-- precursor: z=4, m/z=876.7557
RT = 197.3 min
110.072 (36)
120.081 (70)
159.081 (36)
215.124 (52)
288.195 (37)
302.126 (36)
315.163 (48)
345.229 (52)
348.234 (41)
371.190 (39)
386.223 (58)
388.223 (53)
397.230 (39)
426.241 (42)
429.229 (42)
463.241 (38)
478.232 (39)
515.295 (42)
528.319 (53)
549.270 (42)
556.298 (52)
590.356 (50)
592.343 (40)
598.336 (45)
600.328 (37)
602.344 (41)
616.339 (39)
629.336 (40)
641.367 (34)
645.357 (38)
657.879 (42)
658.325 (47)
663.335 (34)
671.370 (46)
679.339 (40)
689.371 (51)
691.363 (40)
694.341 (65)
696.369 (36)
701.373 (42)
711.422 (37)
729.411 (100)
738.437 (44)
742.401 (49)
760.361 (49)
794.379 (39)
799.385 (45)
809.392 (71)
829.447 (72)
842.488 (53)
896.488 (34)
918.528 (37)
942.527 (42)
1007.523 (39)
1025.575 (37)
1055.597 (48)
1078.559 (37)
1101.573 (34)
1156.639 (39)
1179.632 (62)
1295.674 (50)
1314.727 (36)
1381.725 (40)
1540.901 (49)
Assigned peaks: 345.229 -> y3+ +VAR, 694.341 -> y6+ +YAD, 809.392 -> y7+ +D, 1007.523 -> y9+ +VV, 1078.559 -> y10+ +A, 691.363 -> y13++ +TTT, 528.319 -> b9++, 1314.727 -> b12+ +TTG, 657.879 -> b12++, 1540.901 -> b14+ +LI
Leading candidate: (+144.10)-GRVAAETLITTGLIVLAGEITTTAVVDYADVAR 90%
Chemical formula: C152[13C]3H263N40[15N]O50; Calculated monoisotopic mass: 3502.9368 Da; Intensity explained: 17%; Cleavages seen: 9 of 32; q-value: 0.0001; Species: Acidithiobacillus ferrooxidans

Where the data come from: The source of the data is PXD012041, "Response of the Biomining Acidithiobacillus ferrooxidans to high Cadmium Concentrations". This sample is of Acidithiobacillus ferrooxidans ATCC 53993 origin. enzyme=trypsin. The experiment used TripleTOF 5600 as its mass spectrometer.